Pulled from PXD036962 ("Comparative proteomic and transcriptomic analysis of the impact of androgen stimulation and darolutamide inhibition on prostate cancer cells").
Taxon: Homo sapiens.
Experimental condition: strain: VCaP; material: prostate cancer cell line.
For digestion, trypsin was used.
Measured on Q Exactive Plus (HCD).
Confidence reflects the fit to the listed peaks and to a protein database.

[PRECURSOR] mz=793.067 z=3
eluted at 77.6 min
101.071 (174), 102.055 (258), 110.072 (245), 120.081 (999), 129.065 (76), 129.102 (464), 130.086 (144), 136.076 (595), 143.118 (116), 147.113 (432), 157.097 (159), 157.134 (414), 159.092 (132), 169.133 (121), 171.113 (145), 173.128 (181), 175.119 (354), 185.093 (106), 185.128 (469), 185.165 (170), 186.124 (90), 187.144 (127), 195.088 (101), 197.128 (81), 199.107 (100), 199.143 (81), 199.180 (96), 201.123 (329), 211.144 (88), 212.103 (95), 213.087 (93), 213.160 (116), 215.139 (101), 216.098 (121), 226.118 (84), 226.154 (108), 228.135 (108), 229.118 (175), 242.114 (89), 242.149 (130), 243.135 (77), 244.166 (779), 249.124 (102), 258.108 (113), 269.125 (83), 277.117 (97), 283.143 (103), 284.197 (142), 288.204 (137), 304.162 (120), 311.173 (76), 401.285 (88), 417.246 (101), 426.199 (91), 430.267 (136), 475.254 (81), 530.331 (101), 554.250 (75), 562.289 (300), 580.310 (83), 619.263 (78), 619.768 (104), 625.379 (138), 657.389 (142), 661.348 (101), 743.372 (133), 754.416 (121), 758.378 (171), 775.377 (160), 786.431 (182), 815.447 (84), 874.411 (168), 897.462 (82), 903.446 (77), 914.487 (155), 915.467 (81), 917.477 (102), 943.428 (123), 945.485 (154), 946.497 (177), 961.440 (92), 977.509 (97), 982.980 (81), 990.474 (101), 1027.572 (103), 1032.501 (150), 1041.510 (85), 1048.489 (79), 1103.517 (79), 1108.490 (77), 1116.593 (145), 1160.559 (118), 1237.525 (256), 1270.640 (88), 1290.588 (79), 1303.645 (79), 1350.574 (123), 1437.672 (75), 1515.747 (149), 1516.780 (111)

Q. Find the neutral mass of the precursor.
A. Taking the proton mass 1.00728 off the m/z and then multiplying by 3 gives 2376.179 Da.

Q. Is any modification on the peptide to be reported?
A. Yes. To report: oxidation on M9.

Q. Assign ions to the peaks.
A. 244.166 is y2; 136.076 is imm(Y); 129.102 is y1-H2O; 147.113 is y1; 201.123 is b2; 562.289 is b5-H2O; 102.055 is imm(E); 1237.525 is b10; 110.072 is imm(H); 786.431 is y8; 173.128 is a2; 101.071 is imm(Q); 874.411 is b7; 914.487 is y9; 1032.501 is y18 2+; 130.086 is y1-NH3; 657.389 is y7; 430.267 is y4; 743.372 is b6; 943.428 is b8-H2O; 258.108 is internal EAG; 228.135 is internal AGV; 226.154 is y2-H2O; 619.768 is b10 2+ isotope; 1027.572 is y10; 961.440 is b8; 580.310 is b5; 897.462 is y9-NH3; 619.263 is b10 2+; 1108.490 is b9

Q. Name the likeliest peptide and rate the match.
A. LSLHEYMSM(ox)ELLQEAGVSVPK
Confidence: 99%